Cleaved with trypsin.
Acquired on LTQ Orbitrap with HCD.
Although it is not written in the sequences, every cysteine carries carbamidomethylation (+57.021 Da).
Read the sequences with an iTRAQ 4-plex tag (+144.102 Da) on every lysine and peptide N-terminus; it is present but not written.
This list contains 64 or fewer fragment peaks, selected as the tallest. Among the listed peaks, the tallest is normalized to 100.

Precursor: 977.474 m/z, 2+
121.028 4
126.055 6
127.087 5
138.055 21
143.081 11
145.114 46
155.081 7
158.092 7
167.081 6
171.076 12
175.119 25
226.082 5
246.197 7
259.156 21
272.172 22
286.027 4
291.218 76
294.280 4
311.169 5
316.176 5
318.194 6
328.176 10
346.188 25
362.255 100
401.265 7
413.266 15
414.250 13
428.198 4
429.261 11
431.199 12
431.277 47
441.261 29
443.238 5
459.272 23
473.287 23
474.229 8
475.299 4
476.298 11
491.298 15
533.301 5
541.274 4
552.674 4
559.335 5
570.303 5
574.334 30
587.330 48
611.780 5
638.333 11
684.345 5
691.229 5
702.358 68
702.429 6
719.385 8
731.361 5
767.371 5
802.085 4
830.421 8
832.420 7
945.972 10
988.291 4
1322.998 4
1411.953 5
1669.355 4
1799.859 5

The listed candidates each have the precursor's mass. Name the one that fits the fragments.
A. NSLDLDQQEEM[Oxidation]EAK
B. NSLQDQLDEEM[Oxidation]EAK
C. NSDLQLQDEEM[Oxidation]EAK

Final answer: B, NSLQDQLDEEM[Oxidation]EAK. Ion types: b and y; matched: 8 for A, 11 for B and 8 for C.

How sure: 99%
Fragment matches: y2 = 362.255, y1 = 291.218, b5 = 702.358, b4 = 587.330, a3 = 431.277, y4-CH4SO = 574.334, b3-H2O = 441.261, b2 = 346.188, y3-H2O = 473.287, b3 = 459.272, b1 = 259.156, y3 = 491.298, y4 = 638.333, b2-H2O = 328.176, b6 = 830.421, y6-CH4SO = 832.420, a2 = 318.194, y5 = 767.371, b4-NH3 = 570.303, a4 = 559.335, b5-H2O = 684.345